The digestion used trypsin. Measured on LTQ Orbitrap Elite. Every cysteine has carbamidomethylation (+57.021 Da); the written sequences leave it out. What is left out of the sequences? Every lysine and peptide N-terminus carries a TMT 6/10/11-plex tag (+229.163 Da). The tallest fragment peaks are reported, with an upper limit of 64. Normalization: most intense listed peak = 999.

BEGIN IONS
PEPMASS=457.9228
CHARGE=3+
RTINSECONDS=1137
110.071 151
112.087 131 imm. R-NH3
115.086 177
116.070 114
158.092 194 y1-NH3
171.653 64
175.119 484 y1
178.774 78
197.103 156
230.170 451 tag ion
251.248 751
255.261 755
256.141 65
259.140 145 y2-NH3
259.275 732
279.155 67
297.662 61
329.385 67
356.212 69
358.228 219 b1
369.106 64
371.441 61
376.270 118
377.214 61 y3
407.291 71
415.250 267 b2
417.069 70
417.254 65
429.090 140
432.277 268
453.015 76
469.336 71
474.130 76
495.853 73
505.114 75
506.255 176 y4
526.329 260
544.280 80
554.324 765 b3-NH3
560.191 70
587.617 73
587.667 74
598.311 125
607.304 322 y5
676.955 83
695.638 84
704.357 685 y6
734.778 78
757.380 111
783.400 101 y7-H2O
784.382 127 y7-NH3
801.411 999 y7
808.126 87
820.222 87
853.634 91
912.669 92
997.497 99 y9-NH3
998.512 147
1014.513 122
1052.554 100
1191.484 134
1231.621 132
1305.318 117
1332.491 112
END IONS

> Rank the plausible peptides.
{"QGRPPTETTR": "99%"}

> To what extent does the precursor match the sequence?
Theoretical m/z 457.9229; mass error -0.3 ppm.

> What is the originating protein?
Uncharacterized protein (MGAL_10B089235, A0A8B6E081), residues 98 to 107.

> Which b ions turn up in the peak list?
b1 and b2.